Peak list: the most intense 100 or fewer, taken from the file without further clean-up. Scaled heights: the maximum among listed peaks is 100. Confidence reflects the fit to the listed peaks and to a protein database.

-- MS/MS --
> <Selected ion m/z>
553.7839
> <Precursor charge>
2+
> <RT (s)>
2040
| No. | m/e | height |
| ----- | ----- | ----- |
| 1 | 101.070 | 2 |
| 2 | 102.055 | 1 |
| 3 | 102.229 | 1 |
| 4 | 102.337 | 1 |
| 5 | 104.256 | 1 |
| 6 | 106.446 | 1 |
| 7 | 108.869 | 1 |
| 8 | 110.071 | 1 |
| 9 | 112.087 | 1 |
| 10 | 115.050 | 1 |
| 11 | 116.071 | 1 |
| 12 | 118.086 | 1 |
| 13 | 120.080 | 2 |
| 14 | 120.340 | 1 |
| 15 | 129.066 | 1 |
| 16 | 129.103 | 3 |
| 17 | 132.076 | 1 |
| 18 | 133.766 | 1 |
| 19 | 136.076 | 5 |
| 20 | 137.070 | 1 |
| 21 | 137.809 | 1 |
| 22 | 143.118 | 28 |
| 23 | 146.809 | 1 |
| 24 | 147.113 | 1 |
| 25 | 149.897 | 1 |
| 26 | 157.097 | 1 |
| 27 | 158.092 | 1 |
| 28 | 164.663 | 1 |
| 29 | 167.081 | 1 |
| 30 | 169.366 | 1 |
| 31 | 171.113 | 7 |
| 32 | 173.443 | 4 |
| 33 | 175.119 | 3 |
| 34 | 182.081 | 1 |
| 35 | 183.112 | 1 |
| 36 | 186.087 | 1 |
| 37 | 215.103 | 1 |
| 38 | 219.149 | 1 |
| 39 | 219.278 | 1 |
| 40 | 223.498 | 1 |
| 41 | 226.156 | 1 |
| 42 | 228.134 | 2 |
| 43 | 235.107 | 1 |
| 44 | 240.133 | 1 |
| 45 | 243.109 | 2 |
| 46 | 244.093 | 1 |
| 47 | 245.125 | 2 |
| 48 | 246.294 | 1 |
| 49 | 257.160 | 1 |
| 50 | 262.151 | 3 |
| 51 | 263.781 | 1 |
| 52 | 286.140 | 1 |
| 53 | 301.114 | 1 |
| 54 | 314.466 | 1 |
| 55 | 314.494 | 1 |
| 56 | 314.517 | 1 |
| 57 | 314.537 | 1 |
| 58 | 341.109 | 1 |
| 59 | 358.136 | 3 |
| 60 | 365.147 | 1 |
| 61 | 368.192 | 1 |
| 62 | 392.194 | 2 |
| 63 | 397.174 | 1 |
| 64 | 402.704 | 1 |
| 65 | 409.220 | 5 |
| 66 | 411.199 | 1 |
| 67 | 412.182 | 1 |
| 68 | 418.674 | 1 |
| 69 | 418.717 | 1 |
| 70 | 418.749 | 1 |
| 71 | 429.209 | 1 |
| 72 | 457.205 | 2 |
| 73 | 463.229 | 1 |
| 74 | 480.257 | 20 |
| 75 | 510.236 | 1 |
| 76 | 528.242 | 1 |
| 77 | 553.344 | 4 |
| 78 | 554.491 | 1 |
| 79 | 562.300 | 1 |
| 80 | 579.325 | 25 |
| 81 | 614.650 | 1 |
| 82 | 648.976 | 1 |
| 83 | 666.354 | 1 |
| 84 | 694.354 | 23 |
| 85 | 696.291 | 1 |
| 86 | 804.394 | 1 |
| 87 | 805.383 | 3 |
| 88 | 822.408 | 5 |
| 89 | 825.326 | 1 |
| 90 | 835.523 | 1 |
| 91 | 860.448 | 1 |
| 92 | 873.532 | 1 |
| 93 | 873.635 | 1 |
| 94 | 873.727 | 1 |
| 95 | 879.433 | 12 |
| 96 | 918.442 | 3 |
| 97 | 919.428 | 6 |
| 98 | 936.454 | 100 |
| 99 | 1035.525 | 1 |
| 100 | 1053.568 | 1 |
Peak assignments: Q immonium = 101.070, R-17 immonium = 112.087, int GG = 115.050, F immonium = 120.080, int VG-28 = 129.103, a(2) = 143.118, int VG = 157.097, y(1)-17 = 158.092, b(2) = 171.113, y(1) = 175.119, int GQ = 186.087, int DV = 215.103, b(3) = 228.134, int FS = 235.107, int GGQ = 243.109, int QD = 244.093, y(2)-17 = 245.125, y(2) = 262.151, int DVA = 286.140, int GQD = 301.114, int GGQD = 358.136, y(3)-17 = 392.194, y(7)-18(2+) = 402.704, y(3) = 409.220, y(4)-17 = 463.229, y(4) = 480.257, b(6)-18 = 510.236, b(6) = 528.242, y(5)-17 = 562.300, y(5) = 579.325, y(6) = 694.354, y(7)-18 = 804.394, y(7)-17 = 805.383, y(7) = 822.408, y(8) = 879.433, y(9)-18 = 918.442, y(9)-17 = 919.428, y(9) = 936.454, y(10) = 1035.525
Proposed sequence: AVGGQDVAFSR (99%)
Modifications: none | Calculated monoisotopic mass: 1105.5516 Da | Precursor mass error: +1.5 ppm | Backbone bonds with an ion: 10 of 10 | From protein: SH3 and PX domain-containing protein 2B (SH3PXD2B, A1X283) | Position in protein: 688-698 | Taxon: Homo sapiens

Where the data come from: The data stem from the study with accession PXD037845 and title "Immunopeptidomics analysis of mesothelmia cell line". The sample originates from Homo sapiens. Was there a digestion step? No, the peptides were measured without protease treatment. Run on Orbitrap Fusion.